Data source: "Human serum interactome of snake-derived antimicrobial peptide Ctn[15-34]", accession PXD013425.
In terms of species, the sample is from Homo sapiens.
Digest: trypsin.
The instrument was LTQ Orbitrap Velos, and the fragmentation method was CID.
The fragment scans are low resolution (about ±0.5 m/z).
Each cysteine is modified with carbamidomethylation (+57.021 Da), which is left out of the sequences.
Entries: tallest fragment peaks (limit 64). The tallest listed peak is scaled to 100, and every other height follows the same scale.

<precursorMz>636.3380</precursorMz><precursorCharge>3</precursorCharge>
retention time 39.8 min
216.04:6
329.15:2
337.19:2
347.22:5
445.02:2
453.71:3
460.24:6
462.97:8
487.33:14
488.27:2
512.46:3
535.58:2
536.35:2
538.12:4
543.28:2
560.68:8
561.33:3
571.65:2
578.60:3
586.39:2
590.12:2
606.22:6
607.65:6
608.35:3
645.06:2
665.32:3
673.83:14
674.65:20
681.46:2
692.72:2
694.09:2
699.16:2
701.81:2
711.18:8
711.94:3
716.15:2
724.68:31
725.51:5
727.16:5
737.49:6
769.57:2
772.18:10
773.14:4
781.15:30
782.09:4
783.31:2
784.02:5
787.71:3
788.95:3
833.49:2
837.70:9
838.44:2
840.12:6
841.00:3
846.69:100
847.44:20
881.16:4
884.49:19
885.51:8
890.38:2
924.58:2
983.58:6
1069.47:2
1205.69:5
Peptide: SKMLTPEHVFIHPGWK 0.99
Modifications: none
Formula: C90H135N23O21S
Calculated monoisotopic mass: 1905.9924 Da
Precursor error: -0.1 ppm
Intensity explained: 60%
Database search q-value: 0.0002
Protein match: Complement C1s subcomponent (C1S, P09871)
Location: 500-515
Protein's organism: Homo sapiens
Measured neutral mass: 1905.992 Da
Residues whose order the peaks leave open: S1-K2, P6-H8, I11-H12, P13-W15
What each peak is:
b3-H2O	329.15
b3	347.22
b4	460.24
y4	487.33
y4 13C	488.27
b9++	512.46
b5-H2O	543.28
b5	561.33
y11++	673.83
y12++	724.68
y6	737.49
y13-H2O++	772.18
y13++	781.15
y14-H2O++	837.70
y14++	846.69
b15++	881.16
y7	884.49
y7 13C	885.51
b8	924.58
y8	983.58